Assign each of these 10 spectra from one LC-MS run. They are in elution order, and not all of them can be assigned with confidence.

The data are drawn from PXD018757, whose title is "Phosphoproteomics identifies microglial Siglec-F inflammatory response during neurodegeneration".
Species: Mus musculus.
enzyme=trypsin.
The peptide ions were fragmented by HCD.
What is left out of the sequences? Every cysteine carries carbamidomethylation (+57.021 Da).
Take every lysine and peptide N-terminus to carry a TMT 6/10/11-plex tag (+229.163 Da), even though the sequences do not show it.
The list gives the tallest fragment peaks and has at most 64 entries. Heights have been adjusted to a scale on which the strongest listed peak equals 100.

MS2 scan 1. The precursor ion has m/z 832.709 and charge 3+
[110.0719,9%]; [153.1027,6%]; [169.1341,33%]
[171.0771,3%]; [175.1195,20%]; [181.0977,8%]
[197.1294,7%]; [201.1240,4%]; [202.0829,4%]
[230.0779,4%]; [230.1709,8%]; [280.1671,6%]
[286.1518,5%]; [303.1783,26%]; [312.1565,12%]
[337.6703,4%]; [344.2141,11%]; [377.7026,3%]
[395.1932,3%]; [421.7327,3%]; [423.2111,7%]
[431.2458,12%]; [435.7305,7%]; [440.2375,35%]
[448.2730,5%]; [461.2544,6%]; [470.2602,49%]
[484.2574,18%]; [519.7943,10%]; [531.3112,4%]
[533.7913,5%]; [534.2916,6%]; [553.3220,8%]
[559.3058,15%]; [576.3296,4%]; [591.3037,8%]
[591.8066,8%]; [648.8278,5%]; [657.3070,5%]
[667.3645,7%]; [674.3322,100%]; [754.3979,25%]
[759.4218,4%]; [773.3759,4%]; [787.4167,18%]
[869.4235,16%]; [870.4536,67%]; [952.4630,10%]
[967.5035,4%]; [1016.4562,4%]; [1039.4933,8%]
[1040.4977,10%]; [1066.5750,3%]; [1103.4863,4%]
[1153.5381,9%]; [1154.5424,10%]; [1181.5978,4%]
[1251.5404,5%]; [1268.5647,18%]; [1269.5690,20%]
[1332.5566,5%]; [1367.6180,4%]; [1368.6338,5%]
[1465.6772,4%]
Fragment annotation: 674.3322 -> b4; 870.4536 -> b6-H3PO4; 440.2375 -> y3; 169.1341 -> internal PV-CO; 303.1783 -> y2; 754.3979 -> y6; 175.1195 -> y1; 1269.5690 -> y11-CH4SO iso1; 787.4167 -> b5; 1268.5647 -> y11-CH4SO; 869.4235 -> y7; 559.3058 -> b3; 312.1565 -> internal PVD; 431.2458 -> b2; 344.2141 -> b1; 952.4630 -> y8-CH4SO; 1040.4977 -> y9-CH4SO iso1; 1154.5424 -> y10-CH4SO iso1; 1153.5381 -> y10-CH4SO; 110.0719 -> immonium H; 1039.4933 -> y9-CH4SO; 230.1709 -> whole tag; 553.3220 -> y4; 667.3645 -> y5; 423.2111 -> y3-NH3; 197.1294 -> internal PV; 286.1518 -> y2-NH3; 1332.5566 -> y11; 657.3070 -> b4-NH3; 202.0829 -> internal NS; 1103.4863 -> y9; 531.3112 -> a3; 1016.4562 -> y8; 1181.5978 -> b9-H3PO4; 759.4218 -> a5; 967.5035 -> b7-H3PO4; 230.0779 -> internal DN; 1066.5750 -> b8-H3PO4; 377.7026 -> y6²⁺
Peptide matches: {"NSQDIT(ph)PVDNSM(ox)DSNIHQR": 0.99}
Cleavages seen: 15 of 18

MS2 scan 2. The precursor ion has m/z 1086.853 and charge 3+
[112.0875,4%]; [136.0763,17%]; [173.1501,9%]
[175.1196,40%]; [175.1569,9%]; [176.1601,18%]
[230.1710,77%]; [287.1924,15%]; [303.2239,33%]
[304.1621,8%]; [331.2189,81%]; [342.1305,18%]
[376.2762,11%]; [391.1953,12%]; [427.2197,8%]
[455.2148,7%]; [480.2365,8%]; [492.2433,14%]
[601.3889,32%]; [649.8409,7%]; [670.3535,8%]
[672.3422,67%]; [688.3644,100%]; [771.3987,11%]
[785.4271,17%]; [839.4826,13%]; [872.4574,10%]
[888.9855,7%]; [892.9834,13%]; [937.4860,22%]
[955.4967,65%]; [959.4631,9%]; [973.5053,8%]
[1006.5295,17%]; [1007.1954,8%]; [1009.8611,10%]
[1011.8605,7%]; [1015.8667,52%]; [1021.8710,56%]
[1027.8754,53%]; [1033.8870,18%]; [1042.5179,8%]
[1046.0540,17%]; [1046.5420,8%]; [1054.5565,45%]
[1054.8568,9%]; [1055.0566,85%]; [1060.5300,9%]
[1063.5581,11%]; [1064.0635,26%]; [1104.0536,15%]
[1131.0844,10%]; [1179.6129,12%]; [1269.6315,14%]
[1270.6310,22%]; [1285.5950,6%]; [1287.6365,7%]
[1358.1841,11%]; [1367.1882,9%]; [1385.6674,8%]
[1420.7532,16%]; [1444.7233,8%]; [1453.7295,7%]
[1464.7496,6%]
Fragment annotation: 688.3644 -> y6; 1055.0566 -> y17-H3PO4²⁺ iso1; 331.2189 -> b1; 230.1710 -> whole tag; 672.3422 -> b4; 955.4967 -> b7-H3PO4; 1054.5565 -> y17-H3PO4²⁺; 175.1196 -> y1; 303.2239 -> a1; 1270.6310 -> y11-H3PO4 iso1; 342.1305 -> internal PED; 785.4271 -> b5; 1269.6315 -> y11-H3PO4; 492.2433 -> y4; 892.9834 -> y14-H3PO4²⁺; 839.4826 -> internal PPEGTK; 391.1953 -> y3; 771.3987 -> y7-H3PO4; 872.4574 -> b6; 670.3535 -> y6-H2O; 304.1621 -> y2; 455.2148 -> internal PEDI; 1285.5950 -> y20-NH3²⁺; 112.0875 -> immonium R-NH3
Peptide matches: {"TPEDIST(ph)PPEGTKPCLQT(ph)PVTSER": 0.90, "TPEDIST(ph)PPEGT(ph)KPCLQTPVTSER": 0.05}
Cleavages seen: 9 of 23

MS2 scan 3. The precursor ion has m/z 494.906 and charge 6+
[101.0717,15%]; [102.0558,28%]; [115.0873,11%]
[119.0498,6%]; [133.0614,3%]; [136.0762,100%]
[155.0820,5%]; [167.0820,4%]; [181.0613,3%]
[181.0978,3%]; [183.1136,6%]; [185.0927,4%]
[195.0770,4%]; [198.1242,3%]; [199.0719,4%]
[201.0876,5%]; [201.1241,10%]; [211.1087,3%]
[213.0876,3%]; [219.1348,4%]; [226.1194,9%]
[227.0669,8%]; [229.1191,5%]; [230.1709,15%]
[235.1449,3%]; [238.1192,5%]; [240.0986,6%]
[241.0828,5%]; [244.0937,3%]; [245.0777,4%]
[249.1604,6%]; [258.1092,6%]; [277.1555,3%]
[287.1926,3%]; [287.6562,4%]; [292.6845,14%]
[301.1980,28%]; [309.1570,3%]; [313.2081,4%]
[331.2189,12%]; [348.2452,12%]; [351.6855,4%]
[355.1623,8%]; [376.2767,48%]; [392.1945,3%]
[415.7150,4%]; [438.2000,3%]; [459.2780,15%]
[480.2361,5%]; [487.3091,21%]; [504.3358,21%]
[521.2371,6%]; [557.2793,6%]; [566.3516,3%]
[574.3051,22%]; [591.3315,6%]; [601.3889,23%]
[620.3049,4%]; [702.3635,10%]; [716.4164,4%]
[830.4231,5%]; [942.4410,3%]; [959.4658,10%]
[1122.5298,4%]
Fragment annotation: 136.0762 -> immonium Y; 376.2767 -> y1; 301.1980 -> y3²⁺; 102.0558 -> immonium E; 601.3889 -> y3; 574.3051 -> b3; 504.3358 -> y2; 487.3091 -> y2-NH3; 230.1709 -> whole tag; 101.0717 -> immonium Q; 459.2780 -> b2; 292.6845 -> y3-NH3²⁺; 331.2189 -> b1; 702.3635 -> b4; 959.4658 -> b6; 201.1241 -> internal VT; 226.1194 -> internal PQ; 355.1623 -> internal PGAE; 227.0669 -> internal ED-H2O; 240.0986 -> internal QE-H2O; 183.1136 -> internal VT-H2O; 258.1092 -> internal QE; 557.2793 -> b3-NH3; 155.0820 -> internal PG; 201.0876 -> internal AE; 830.4231 -> b5; 229.1191 -> internal EV; 245.0777 -> internal ED; 1122.5298 -> b7; 185.0927 -> internal DP-CO; 716.4164 -> y4; 942.4410 -> b6-NH3; 198.1242 -> internal PQ-CO; 211.1087 -> internal EV-H2O; 213.0876 -> internal DP; 244.0937 -> internal QD
Peptide matches: {"TQDQQEYYVTT(ph)PGAEVEDPQK": 0.60, "TQDQQEYY(ph)VTTPGAEVEDPQK": 0.20, "TQDQQEYYVT(ph)TPGAEVEDPQK": 0.15}

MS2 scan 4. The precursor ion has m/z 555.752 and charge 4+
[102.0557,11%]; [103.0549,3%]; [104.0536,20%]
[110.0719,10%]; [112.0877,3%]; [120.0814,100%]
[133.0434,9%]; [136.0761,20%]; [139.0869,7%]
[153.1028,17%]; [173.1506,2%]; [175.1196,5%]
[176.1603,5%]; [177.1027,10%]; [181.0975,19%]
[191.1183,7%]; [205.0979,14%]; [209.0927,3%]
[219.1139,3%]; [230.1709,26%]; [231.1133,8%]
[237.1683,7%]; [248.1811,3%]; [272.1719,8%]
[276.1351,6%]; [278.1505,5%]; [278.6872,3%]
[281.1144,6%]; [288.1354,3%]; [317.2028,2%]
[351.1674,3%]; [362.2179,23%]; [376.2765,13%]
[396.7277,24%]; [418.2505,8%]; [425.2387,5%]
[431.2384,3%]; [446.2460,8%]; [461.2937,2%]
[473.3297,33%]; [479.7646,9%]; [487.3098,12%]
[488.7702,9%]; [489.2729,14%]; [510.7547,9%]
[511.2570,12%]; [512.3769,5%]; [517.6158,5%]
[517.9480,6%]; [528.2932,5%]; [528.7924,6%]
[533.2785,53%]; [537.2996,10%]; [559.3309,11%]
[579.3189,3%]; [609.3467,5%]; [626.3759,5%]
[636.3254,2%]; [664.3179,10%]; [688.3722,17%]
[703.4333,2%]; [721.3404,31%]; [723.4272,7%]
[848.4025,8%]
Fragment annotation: 120.0814 -> immonium F; 533.2785 -> b3; 721.3404 -> b5; 230.1709 -> whole tag; 396.7277 -> y7-H3PO4²⁺; 362.2179 -> y6²⁺; 104.0536 -> immonium M; 205.0979 -> internal GF; 537.2996 -> y10-H3PO4²⁺; 664.3179 -> b4; 177.1027 -> internal GF-CO; 488.7702 -> y9-H3PO4²⁺; 418.2505 -> b2; 272.1719 -> y2; 723.4272 -> y6; 609.3467 -> y5-NH3; 175.1196 -> y1; 626.3759 -> y5; 112.0877 -> immonium R-NH3; 317.2028 -> b1; 636.3254 -> a4
Peptide matches: {"STDMGFT(ph)PPSS(ph)PPTRPR": 0.95}
Cleavages seen: 9 of 16

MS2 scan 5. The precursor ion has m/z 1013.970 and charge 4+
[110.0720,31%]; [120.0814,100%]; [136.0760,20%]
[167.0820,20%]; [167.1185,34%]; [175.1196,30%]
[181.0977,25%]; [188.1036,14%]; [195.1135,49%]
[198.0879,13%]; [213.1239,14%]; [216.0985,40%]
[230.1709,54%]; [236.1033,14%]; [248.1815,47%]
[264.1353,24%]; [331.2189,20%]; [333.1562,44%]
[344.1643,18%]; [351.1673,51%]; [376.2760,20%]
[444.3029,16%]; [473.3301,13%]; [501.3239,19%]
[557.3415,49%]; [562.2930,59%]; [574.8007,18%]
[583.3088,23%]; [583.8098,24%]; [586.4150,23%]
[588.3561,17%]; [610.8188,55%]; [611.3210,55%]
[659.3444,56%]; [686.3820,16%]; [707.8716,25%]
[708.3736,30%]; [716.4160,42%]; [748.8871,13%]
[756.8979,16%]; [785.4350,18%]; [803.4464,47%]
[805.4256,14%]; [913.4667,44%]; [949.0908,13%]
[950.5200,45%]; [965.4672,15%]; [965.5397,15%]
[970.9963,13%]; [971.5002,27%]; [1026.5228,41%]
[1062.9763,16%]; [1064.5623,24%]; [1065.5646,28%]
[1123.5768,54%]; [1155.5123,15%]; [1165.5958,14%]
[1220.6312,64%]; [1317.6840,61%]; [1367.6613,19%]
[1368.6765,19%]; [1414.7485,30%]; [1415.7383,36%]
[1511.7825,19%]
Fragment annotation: 120.0814 -> immonium F; 1220.6312 -> y11; 1317.6840 -> y12; 562.2930 -> y10²⁺; 659.3444 -> y12²⁺; 611.3210 -> y11²⁺ iso1; 610.8188 -> y11²⁺; 230.1709 -> whole tag; 1123.5768 -> y10; 195.1135 -> internal PP; 557.3415 -> y5; 803.4464 -> b6; 950.5200 -> b7; 716.4160 -> b5; 1026.5228 -> y9; 216.0985 -> internal SQ; 167.1185 -> internal PP-CO; 1414.7485 -> y13; 708.3736 -> y13²⁺ iso1; 175.1196 -> y1; 1065.5646 -> b8 iso1; 707.8716 -> y13²⁺; 1064.5623 -> b8; 331.2189 -> b1; 1368.6765 -> b11 iso1; 1511.7825 -> y14; 1367.6613 -> b11; 501.3239 -> b3; 785.4350 -> b6-H2O; 588.3561 -> b4; 444.3029 -> b2; 686.3820 -> y6; 188.1036 -> internal SQ-CO; 473.3301 -> a3; 198.0879 -> internal SQ-H2O
Peptide matches: {"TLGSQSFNTSDSTM(ox)LT(ph)PPSS(ph)PPPPPPPNEEPATLR": 0.35, "TLGSQSFNTSDSTM(ox)LTPPS(ph)S(ph)PPPPPPPNEEPATLR": 0.10, "TLGSQSFNTSDST(ph)M(ox)LTPPSS(ph)PPPPPPPNEEPATLR": 0.10, "TLGSQSFNTSDST(ph)M(ox)LT(ph)PPSSPPPPPPPNEEPATLR": 0.10}

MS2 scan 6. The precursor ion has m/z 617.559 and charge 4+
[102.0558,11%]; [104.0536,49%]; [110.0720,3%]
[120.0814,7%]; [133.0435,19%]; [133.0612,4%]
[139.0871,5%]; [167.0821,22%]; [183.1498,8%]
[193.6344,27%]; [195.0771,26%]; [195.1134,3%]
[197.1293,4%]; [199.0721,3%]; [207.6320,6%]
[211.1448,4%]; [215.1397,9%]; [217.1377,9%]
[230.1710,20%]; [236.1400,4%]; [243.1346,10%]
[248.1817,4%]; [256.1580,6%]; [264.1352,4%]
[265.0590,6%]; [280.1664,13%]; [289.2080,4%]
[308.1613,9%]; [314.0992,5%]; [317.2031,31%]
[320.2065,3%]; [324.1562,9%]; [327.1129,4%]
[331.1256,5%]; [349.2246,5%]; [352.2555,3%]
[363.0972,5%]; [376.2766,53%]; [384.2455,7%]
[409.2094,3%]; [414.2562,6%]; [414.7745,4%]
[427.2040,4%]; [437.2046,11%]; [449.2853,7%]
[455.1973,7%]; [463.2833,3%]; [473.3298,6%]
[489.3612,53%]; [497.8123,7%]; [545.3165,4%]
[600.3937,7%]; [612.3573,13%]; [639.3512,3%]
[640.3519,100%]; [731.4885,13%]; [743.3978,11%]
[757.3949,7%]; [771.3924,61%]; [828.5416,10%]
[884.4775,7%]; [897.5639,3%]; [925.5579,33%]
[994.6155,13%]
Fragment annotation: 640.3519 -> b4; 771.3924 -> b5; 489.3612 -> y2; 376.2766 -> y1; 104.0536 -> immonium M; 317.2031 -> b1; 230.1710 -> whole tag; 133.0435 -> immonium C(cam); 994.6155 -> y7-H3PO4; 731.4885 -> y4; 612.3573 -> a4; 102.0558 -> immonium E; 743.3978 -> a5; 828.5416 -> y5; 243.1346 -> internal LE; 215.1397 -> internal LE-CO; 324.1562 -> internal PPE; 183.1498 -> internal PL-CO; 497.8123 -> y7-H3PO4²⁺; 455.1973 -> internal PPEM; 884.4775 -> b6; 449.2853 -> y6-H3PO4²⁺; 600.3937 -> y3-H2O; 414.2562 -> b2; 265.0590 -> internal PS(ph); 363.0972 -> internal SDC; 289.2080 -> a1; 211.1448 -> internal PL; 414.7745 -> y5²⁺; 195.1134 -> internal PP; 897.5639 -> y6-H3PO4
Peptide matches: {"SPPEMLESDCPS(ph)PLELK": 0.99}
Cleavages seen: 9 of 16

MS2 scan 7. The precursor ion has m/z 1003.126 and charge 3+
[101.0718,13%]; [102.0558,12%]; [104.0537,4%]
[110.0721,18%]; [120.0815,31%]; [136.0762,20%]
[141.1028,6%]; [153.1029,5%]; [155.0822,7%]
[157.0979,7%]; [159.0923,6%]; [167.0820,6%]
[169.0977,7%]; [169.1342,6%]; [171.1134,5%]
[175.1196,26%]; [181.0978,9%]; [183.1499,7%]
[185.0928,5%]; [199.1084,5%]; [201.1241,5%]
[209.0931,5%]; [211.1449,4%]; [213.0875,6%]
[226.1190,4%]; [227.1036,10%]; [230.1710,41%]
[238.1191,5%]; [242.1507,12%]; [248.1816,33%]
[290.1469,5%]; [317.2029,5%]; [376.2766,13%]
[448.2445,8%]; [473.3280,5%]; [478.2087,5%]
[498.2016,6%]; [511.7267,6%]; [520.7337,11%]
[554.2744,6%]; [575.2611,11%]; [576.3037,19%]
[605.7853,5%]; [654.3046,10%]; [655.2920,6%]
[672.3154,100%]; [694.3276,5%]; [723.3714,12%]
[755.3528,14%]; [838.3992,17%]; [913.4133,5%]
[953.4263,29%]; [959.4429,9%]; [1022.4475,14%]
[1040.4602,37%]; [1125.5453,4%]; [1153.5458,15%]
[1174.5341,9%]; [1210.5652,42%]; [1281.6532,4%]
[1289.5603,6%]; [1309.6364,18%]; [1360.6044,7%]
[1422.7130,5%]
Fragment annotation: 672.3154 -> y6; 1210.5652 -> b9; 230.1710 -> whole tag; 1040.4602 -> b7; 120.0815 -> immonium F; 953.4263 -> b6; 175.1196 -> y1; 576.3037 -> b3; 1309.6364 -> b10; 838.3992 -> b5; 1153.5458 -> b8; 1022.4475 -> b7-H2O; 755.3528 -> y7-H3PO4; 101.0718 -> immonium Q; 242.1507 -> internal LQ; 723.3714 -> b4; 575.2611 -> y5; 654.3046 -> y6-H2O; 1174.5341 -> y11-H3PO4; 959.4429 -> y9-H3PO4; 448.2445 -> b2; 157.0979 -> internal GV; 155.0822 -> internal PG; 498.2016 -> internal PPGMD; 655.2920 -> y6-NH3; 1422.7130 -> b11; 290.1469 -> y2; 171.1134 -> internal IG; 317.2029 -> b1; 201.1241 -> internal SI; 478.2087 -> y4; 104.0537 -> immonium M; 1125.5453 -> a8
Peptide matches: {"SMQFDDSIGVLQANSQGFT(ph)PPGMDR": 0.99}
Cleavages seen: 16 of 24

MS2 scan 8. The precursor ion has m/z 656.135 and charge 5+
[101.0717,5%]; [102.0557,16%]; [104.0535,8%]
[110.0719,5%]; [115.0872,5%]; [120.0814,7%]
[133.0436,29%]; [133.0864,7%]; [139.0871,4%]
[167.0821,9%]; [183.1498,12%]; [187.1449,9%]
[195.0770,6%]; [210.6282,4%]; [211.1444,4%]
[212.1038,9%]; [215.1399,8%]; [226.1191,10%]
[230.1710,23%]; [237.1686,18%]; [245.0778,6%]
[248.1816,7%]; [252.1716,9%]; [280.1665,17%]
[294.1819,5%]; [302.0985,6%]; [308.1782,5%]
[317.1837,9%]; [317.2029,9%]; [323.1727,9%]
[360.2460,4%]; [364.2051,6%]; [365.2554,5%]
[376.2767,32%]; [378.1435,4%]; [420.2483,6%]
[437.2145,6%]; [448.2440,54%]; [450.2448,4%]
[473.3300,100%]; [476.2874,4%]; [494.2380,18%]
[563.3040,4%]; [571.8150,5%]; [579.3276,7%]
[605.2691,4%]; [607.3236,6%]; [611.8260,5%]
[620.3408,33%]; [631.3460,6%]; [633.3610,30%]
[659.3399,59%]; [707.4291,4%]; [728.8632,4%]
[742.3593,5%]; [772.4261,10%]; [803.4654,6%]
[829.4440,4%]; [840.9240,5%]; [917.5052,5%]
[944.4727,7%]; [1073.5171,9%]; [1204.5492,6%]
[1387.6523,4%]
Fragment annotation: 473.3300 -> y2; 659.3399 -> b4; 448.2440 -> b2; 620.3408 -> y9²⁺; 376.2767 -> y1; 633.3610 -> y3; 133.0436 -> immonium C(cam); 230.1710 -> whole tag; 237.1686 -> y2²⁺; 494.2380 -> internal PPQNG; 102.0557 -> immonium E; 183.1498 -> internal PI-CO; 226.1191 -> internal PQ; 772.4261 -> b5; 323.1727 -> internal PPQ; 1073.5171 -> b8; 317.2029 -> b1; 317.1837 -> y3²⁺; 212.1038 -> internal PN; 187.1449 -> internal IT-CO; 215.1399 -> internal IT; 104.0535 -> immonium M; 944.4727 -> b7; 607.3236 -> internal PPQNGL; 420.2483 -> a2; 245.0778 -> internal DE; 302.0985 -> internal GDE; 631.3460 -> a4; 803.4654 -> y5; 1204.5492 -> b9; 437.2145 -> internal PPQN; 571.8150 -> y8²⁺; 611.8260 -> y9-NH3²⁺; 101.0717 -> immonium Q; 917.5052 -> y6; 563.3040 -> y8-NH3²⁺; 378.1435 -> internal LS(ph)P; 829.4440 -> b6; 211.1444 -> internal PI
Peptide matches: {"SMPNLGDEMLS(ph)PITLEPPQNGLCPK": 0.95}
Cleavages seen: 15 of 24

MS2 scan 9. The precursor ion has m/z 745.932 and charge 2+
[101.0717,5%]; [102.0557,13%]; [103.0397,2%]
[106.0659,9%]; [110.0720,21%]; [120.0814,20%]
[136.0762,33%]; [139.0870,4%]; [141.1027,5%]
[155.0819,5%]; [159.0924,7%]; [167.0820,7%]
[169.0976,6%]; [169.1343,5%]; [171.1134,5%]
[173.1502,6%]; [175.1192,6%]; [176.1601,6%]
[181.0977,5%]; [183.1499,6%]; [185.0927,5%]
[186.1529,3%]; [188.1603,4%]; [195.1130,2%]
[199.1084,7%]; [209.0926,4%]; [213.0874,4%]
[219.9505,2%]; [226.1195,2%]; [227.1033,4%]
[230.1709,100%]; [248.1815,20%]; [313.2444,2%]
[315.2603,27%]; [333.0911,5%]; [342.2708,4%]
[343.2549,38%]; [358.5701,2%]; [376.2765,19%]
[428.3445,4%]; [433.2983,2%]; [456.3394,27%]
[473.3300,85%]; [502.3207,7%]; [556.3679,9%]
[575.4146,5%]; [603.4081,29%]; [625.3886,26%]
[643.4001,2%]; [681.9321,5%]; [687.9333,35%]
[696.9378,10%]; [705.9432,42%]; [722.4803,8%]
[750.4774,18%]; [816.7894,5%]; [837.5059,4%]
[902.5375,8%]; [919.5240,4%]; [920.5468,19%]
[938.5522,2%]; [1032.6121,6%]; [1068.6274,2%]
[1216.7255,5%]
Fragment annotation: 230.1709 -> whole tag; 473.3300 -> y2; 343.2549 -> b1; 603.4081 -> b3; 315.2603 -> a1; 456.3394 -> b2; 120.0814 -> immonium F; 376.2765 -> y1; 920.5468 -> b6-H3PO4; 750.4774 -> b4; 696.9378 -> prec-H3PO4²⁺; 556.3679 -> y3-H3PO4; 722.4803 -> a4; 575.4146 -> a3; 837.5059 -> b5; 428.3445 -> a2; 643.4001 -> y4-H3PO4
Peptide matches: {"ILFFST(ph)PK": 0.99}
Cleavages seen: 7 of 7

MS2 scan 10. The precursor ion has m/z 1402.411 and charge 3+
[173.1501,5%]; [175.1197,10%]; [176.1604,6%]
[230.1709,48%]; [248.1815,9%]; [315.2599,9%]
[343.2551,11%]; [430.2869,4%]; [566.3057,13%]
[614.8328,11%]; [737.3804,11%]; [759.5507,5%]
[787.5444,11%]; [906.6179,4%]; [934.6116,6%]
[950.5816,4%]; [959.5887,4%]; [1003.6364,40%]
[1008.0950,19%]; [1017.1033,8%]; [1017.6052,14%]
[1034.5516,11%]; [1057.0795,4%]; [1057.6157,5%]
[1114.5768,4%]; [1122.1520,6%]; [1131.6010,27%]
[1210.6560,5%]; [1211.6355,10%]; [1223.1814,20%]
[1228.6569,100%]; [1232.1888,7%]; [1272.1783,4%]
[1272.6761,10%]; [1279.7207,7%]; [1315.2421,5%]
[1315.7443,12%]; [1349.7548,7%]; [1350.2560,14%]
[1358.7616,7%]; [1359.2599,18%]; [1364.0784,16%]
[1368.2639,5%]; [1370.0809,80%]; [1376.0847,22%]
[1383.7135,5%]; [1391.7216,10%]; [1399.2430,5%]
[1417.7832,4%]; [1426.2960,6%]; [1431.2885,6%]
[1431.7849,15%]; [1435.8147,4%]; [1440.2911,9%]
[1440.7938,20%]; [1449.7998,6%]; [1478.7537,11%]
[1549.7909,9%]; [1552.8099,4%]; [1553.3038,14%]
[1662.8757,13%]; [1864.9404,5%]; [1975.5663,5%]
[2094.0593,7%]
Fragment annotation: 1228.6569 -> y12; 230.1709 -> whole tag; 1003.6364 -> b5-H3PO4; 1131.6010 -> y11; 1440.7938 -> b8; 1223.1814 -> b16-H3PO4²⁺; 1008.0950 -> b12-H3PO4²⁺; 1359.2599 -> b19-H3PO4²⁺ iso1; 1553.3038 -> y27²⁺ iso1; 1662.8757 -> y16; 566.3057 -> y11²⁺; 1315.7443 -> b18-H3PO4²⁺ iso1; 787.5444 -> b3; 1478.7537 -> y14; 343.2551 -> b1; 614.8328 -> y12²⁺; 737.3804 -> y7; 1034.5516 -> y10; 175.1197 -> y1; 1391.7216 -> y13; 1272.6761 -> b16²⁺ iso1; 1211.6355 -> y12-NH3; 1440.2911 -> b20-H3PO4²⁺; 315.2599 -> a1; 1549.7909 -> y15; 1358.7616 -> b19-H3PO4²⁺; 1279.7207 -> b17-H3PO4²⁺; 934.6116 -> b4; 1122.1520 -> b14-H3PO4²⁺; 1315.2421 -> b18-H3PO4²⁺; 1399.2430 -> b19-NH3²⁺; 1864.9404 -> y18; 759.5507 -> a3; 1210.6560 -> y12-H2O; 1552.8099 -> y27²⁺; 430.2869 -> b2; 1057.0795 -> b12²⁺; 1114.5768 -> y11-NH3; 1272.1783 -> b16²⁺; 906.6179 -> a4; 950.5816 -> b11-H3PO4²⁺
Peptide matches: {"ISKFS(ph)PIEEAKDVESDLASYPPPTVSSSLTSR": 0.99}
Cleavages seen: 17 of 31